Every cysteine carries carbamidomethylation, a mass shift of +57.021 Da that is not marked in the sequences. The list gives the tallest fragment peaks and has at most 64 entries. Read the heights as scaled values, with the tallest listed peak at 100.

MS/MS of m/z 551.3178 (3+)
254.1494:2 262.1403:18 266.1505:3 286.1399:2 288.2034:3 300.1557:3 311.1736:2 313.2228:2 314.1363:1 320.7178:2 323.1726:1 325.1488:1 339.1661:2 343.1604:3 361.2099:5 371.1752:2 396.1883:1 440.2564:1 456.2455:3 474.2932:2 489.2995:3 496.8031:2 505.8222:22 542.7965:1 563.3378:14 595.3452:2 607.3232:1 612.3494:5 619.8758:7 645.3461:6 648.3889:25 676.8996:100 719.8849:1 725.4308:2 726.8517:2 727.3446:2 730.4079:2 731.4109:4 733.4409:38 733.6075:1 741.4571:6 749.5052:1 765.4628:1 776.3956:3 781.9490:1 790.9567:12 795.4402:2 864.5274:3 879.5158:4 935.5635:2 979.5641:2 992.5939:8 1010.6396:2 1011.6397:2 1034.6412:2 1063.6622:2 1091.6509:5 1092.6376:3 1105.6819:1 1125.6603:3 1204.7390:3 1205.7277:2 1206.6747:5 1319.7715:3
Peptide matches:
1. ADLGGIDLRPGLLVDK | 0.99
Modifications: none
Molecular formula: C73H126N20O23
Theoretical neutral mass: 1650.9305 Da
Matched intensity: 73%
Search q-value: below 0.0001
Source protein: AsmA family protein (MXAN_0182, Q1DFV8)
Residues: 456-471
Protein's organism: Myxococcus xanthus
Residues whose order the peaks leave open: L8-R9, P10-L12, D15-K16
Peak labels:
254.1494 2 n/a
262.1403 18 y2
266.1505 3 n/a
286.1399 2 internal DLG
288.2034 3 n/a
300.1557 3 b3
311.1736 2 n/a
313.2228 2 n/a
314.1363 1 n/a
320.7178 2 n/a
323.1726 1 n/a
325.1488 1 n/a
339.1661 2 b4-H2O
343.1604 3 internal DLGG
361.2099 5 y3
371.1752 2 n/a
396.1883 1 b5-H2O
440.2564 1 n/a
456.2455 3 b9^2
474.2932 2 y4
489.2995 3 y14^3
496.8031 2 n/a
505.8222 22 y9^2
542.7965 1 n/a
563.3378 14 y10^2
595.3452 2 internal PGLLVD
607.3232 1 n/a
612.3494 5 n/a
619.8758 7 y11^2
645.3461 6 n/a
648.3889 25 y12^2
676.8996 100 y13^2
719.8849 1 n/a
725.4308 2 n/a
726.8517 2 n/a
727.3446 2 n/a
730.4079 2 n/a
731.4109 4 n/a
733.4409 38 y14^2
733.6075 1 n/a
741.4571 6 y7
749.5052 1 n/a
765.4628 1 n/a
776.3956 3 n/a
781.9490 1 y15-H2O^2
790.9567 12 y15^2
795.4402 2 n/a
864.5274 3 n/a
879.5158 4 n/a
935.5635 2 n/a
979.5641 2 n/a
992.5939 8 n/a
1010.6396 2 y9
1011.6397 2 y9 iso1
1034.6412 2 n/a
1063.6622 2 n/a
1091.6509 5 n/a
1092.6376 3 n/a
1105.6819 1 n/a
1125.6603 3 y10
1204.7390 3 n/a
1205.7277 2 n/a
1206.6747 5 n/a
1319.7715 3 n/a

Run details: The sample was prepared from Myxococcus xanthus DK 1622. Sample details: strain: DK1622 background; material: cells. Cleaved with trypsin. Fragmentation by HCD; spectra measured on Orbitrap Exploris 480.